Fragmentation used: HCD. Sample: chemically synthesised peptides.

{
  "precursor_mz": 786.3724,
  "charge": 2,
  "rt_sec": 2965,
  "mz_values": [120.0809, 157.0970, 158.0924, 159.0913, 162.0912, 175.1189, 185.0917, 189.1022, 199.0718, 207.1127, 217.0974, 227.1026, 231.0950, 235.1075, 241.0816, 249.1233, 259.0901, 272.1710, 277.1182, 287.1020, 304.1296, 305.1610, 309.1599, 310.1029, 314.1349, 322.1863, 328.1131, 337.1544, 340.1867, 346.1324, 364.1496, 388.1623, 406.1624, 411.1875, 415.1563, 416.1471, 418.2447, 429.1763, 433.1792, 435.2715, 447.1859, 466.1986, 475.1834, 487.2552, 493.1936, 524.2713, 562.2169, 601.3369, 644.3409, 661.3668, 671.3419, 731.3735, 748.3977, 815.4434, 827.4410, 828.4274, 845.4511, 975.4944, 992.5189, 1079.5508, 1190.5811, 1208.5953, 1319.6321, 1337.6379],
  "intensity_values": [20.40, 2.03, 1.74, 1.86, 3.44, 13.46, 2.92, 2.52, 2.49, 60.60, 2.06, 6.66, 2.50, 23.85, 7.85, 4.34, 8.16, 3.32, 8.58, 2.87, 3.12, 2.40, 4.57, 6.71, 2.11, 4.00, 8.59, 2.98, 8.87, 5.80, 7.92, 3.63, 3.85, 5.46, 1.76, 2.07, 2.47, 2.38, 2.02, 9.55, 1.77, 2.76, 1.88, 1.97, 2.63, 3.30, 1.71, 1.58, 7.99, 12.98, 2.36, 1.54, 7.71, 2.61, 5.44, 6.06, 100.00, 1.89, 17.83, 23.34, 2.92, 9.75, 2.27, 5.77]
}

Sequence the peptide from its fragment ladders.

With a charge of 2+, the precursor at m/z 786.3724 amounts to 1570.730 Da as a neutral molecule.

y ladder as read from the C-terminus, with water plus a proton (19.018) as the base:
y1 175.1189: +156.1011 = R
y2 322.1863: +147.0674 = F
y3 435.2715: +113.0852 = L/I
y5 661.3668: +226.0953 = possibly E + P (order not shown)
y6 748.3977: +87.0309 = S
y7 845.4511: +97.0534 = P
y8 992.5189: +147.0678 = F
y9 1079.5508: +87.0319 = S
y10 1208.5953: +129.0445 = E
y11 1337.6379: +129.0426 = E
Whole peptide (MH+) minus the last y ion: 234.10 = possibly A + Y, or F + S, or H + P (order not shown)

b-ion ladder, read starting at the N-terminus, from a single proton (1.007):
b2 235.1075: +234.1002 = possibly A + Y, or F + S, or H + P (order not shown)
b3 364.1496: +129.0421 = E
b4 493.1936: +129.0440 = E

These steps get as far as [234.1002]EESFPS[226.0953]LFR, leaving the gaps open. L = Leu or Ile.

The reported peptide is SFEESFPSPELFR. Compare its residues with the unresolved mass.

SF weighs 234.100, for the gap of 234.1002.
PE weighs 226.095, for the gap of 226.0953.
Calculated mass 1570.730 Da; observed 1570.730 Da.

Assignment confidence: almost certain
Ions assigned: y7 at 845.4511 | a2 at 207.1127 | b2 at 235.1075 | y9 at 1079.5508 | imm F at 120.0809 | y8 at 992.5189 | y1 at 175.1189 | y5 at 661.3668 | y10 at 1208.5953 | y3 at 435.2715 | internal PEL at 340.1867 | internal FE at 277.1182 | internal EE at 259.0901 | y5-NH3 at 644.3409 | b3 at 364.1496 | internal EE-H2O at 241.0816 | y6 at 748.3977 | internal PE at 227.1026 | y7-NH3 at 828.4274 | y11 at 1337.6379 | internal PSPE at 411.1875 | y7-H2O at 827.4410 | internal FE-CO at 249.1233 | y2 at 322.1863 | internal FEE at 406.1624 | internal PSPEL at 524.2713 | internal PS at 185.0917 | y10-H2O at 1190.5811 | b4 at 493.1936 | y3-NH3 at 418.2447 | y2-NH3 at 305.1610 | internal PSPELF at 671.3419 | y11-H2O at 1319.6321 | internal SPE at 314.1349 | b2-H2O at 217.0974 | internal PS-CO at 157.0970 | internal PELF at 487.2552 | y8-NH3 at 975.4944 | b4-H2O at 475.1834 | y1-NH3 at 158.0924 | b5-H2O at 562.2169 | y6-NH3 at 731.3735